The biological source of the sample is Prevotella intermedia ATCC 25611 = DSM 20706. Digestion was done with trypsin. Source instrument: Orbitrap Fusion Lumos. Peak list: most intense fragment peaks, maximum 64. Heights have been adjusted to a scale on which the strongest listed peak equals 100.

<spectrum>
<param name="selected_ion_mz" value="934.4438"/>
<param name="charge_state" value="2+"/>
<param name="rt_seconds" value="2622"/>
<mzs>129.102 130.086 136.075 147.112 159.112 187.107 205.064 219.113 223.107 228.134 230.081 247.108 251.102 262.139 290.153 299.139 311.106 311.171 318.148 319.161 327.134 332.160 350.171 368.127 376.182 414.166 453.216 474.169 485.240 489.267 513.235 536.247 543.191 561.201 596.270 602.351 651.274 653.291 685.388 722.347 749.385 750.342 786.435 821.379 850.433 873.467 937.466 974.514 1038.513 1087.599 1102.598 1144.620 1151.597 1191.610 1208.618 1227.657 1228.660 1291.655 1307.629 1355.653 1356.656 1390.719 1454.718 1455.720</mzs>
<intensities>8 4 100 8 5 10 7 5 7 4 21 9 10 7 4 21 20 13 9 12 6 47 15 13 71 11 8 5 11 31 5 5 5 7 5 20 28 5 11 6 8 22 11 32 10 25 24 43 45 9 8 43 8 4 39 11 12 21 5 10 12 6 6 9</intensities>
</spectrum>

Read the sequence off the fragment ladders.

The precursor sits at m/z 934.4438 with charge 2+, so the neutral mass is 1866.873 Da.

y fragments, read from the C-terminus, starting with one water and one proton (19.018):
y1 147.112: +128.094 = K
y2 262.139: +115.027 = D
y3 319.161: +57.022 = G
y4 376.182: +57.021 = G
y5 489.267: +113.085 = L/I
y6 602.351: +113.084 = L/I
y7 749.385: +147.034 = M(+15.99)
y8 850.433: +101.048 = T
y9 937.466: +87.033 = S
y10 1038.513: +101.047 = T
y11 1151.597: +113.084 = L/I
y12 1208.618: +57.021 = G
y13 1355.653: +147.035 = M(+15.99)
End of the y ladder to MH+: 512.23 = an unread stretch

b series | from N-terminus | start H+ (1.007):
b2 187.107: +186.100 = a gap that could be S + V
b3 350.171: +163.064 = Y
b4 513.235: +163.064 = Y

From these steps alone: [186.100]YYM[+15.9949]GLTSTM[+15.9949]LLGGDK. I and L are not distinguished.

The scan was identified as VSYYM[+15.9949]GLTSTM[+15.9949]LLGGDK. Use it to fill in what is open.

VS accounts for the 186.100 gap (calc. 186.100).
Total: 1866.874 Da calculated, 1866.873 Da from the precursor.

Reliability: 0.99
Annotation:
- 136.075: Imm-Y
- 376.182: y4
- 332.160: b3-H2O
- 1038.513: y10
- 1144.620: y12-CH4SO
- 974.514: y10-CH4SO
- 1208.618: y12
- 489.267: y5
- 873.467: y9-CH4SO
- 937.466: y9
- 299.139: internal YY-CO
- 1291.655: y13-CH4SO
- 602.351: y6
- 311.106: internal YM[+15.9949]
- 350.171: b3
- 368.127: internal YM[+15.9949]G
- 319.161: y3
- 1356.656: y13 iso1
- 414.166: internal SYY
- 786.435: y8-CH4SO
- 685.388: y7-CH4SO
- 485.240: a4
- 850.433: y8
- 1355.653: y13
- 187.107: b2
- 251.102: internal SY
- 318.148: internal M[+15.9949]GL
- 1087.599: y11-CH4SO
- 1455.720: y14-CH4SO iso1
- 147.112: y1
- 1151.597: y11
- 749.385: y7
- 129.102: y1-H2O
- 205.064: internal M[+15.9949]G
- 561.201: internal SYYM[+15.9949]
- 223.107: internal SY-CO
- 262.139: y2
- 1454.718: y14-CH4SO
- 327.134: internal YY
- 474.169: internal YYM[+15.9949]
- 653.291: b6-CH4SO
- 513.235: b4
- 159.112: a2
- 596.270: b5-CH4SO
- 130.086: y1-NH3
- 228.134: internal LGG